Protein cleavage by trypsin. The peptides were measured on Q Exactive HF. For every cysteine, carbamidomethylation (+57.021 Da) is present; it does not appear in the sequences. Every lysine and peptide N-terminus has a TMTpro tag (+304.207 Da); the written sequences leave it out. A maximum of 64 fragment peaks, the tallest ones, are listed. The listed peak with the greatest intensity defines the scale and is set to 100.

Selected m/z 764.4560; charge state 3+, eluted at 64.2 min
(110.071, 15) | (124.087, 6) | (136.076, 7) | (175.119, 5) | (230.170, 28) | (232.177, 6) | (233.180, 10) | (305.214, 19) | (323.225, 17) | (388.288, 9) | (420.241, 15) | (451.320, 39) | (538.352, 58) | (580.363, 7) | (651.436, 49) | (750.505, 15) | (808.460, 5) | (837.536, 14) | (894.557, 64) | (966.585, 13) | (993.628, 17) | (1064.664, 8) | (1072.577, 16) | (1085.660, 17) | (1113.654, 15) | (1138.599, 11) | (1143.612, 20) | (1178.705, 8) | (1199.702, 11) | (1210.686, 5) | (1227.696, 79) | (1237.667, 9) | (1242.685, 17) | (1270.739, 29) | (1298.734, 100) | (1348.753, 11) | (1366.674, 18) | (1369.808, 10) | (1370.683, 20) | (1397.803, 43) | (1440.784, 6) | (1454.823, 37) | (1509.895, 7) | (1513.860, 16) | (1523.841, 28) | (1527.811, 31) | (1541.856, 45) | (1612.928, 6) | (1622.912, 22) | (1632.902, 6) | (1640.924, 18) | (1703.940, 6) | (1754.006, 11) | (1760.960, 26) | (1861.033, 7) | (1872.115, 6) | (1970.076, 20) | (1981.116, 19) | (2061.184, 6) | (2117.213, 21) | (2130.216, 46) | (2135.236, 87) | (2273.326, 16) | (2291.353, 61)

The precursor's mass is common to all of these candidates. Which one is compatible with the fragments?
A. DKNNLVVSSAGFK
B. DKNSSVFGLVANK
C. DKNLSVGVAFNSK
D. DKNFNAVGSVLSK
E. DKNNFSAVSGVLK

The answer is D, DKNFNAVGSVLSK. b and y ions that find a matching peak: 4 for A, 4 for B, 6 for C, 20 for D and 6 for E.

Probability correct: 99%
Fragment annotation: [(305.214, "intact tag"), (420.241, "b(1)"), (451.320, "y(1)"), (538.352, "y(2)"), (651.436, "y(3)"), (750.505, "y(4)"), (808.460, "int. KNFN"), (837.536, "y(5)"), (894.557, "y(6)"), (966.585, "b(3)"), (993.628, "y(7)"), (1064.664, "y(8)"), (1085.660, "a(4)"), (1113.654, "b(4)"), (1178.705, "y(9)"), (1199.702, "a(5)"), (1227.696, "b(5)"), (1270.739, "a(6)"), (1298.734, "b(6)"), (1369.808, "a(7)"), (1397.803, "b(7)"), (1454.823, "b(8)"), (1513.860, "a(9)"), (1523.841, "b(9)-H2O"), (1541.856, "b(9)"), (1612.928, "a(10)"), (1622.912, "b(10)-H2O"), (1640.924, "b(10)"), (1754.006, "b(11)"), (1872.115, "y(12)"), (2291.353, "parent")]